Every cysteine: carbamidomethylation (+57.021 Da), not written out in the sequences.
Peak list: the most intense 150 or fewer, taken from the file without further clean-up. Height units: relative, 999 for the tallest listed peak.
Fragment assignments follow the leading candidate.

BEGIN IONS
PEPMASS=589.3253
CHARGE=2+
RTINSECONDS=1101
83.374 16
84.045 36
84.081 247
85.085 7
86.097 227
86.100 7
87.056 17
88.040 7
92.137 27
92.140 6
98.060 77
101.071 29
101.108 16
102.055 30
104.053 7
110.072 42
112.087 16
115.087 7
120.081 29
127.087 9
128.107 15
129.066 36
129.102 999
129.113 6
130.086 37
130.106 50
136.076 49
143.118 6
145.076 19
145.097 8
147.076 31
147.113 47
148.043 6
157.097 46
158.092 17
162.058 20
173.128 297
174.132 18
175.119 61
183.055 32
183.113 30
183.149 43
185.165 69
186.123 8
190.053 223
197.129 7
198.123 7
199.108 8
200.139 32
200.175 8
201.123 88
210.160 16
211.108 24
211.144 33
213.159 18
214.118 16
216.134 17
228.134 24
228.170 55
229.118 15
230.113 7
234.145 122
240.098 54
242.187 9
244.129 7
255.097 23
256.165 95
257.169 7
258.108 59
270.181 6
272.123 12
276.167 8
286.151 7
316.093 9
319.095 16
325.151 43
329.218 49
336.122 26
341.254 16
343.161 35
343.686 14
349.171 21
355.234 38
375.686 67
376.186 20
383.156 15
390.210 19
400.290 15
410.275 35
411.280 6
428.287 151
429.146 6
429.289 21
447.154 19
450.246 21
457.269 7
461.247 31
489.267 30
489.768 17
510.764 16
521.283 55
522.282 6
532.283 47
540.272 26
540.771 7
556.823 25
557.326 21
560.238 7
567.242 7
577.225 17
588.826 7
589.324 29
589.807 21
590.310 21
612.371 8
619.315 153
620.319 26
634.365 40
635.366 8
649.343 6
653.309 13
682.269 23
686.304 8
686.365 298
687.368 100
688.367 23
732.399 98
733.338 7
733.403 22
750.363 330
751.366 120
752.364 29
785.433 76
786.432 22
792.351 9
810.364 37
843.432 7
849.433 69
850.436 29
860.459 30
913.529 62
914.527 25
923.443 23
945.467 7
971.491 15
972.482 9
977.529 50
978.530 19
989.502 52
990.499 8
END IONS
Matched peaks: 175.119 y1; 750.363 y7; 375.686 y7^2; 849.433 y8; 242.187 b2; 329.218 b3; 428.287 b4; 158.092 y1-NH3; 286.151 y3-NH3; 686.365 y7-CH4SO; 733.338 y7-NH3; 343.686 y7-CH4SO^2; 785.433 y8-CH4SO; 410.275 b4-H2O; 101.108 a1; 400.290 a4; 557.326 parent-CH4SO^2; 589.324 parent^2; 84.081 K-NH3 immonium; 86.097 L/I immonium; 88.040 D immonium; 104.053 M immonium; 112.087 R-NH3 immonium; 129.113 R immonium; 85.085 K-NH3 immonium 13C; 376.186 y7^2 13C; 411.280 b4-H2O 13C; 429.289 b4 13C; 687.368 y7-CH4SO 13C; 688.367 y7-CH4SO 13C2; 751.366 y7 13C; 752.364 y7 13C2; 786.432 y8-CH4SO 13C; 850.436 y8 13C
Putative peptide: KISVGDKM(+15.99)AGR
Estimated confidence: moderate
Neutral mass: 1176.636 Da

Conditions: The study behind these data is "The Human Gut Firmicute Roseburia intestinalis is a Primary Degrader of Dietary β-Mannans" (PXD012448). The biological material was derived from Roseburia intestinalis L1-82. Recorded for this sample: strain: L1-82; genome: PRJNA30005; medium: YCFA with 0.5% acetylated galactoglucomannan; time: mid-exponential phase. Protein digestion was performed with trypsin. Precursors were fragmented using HCD; instrument: Q Exactive.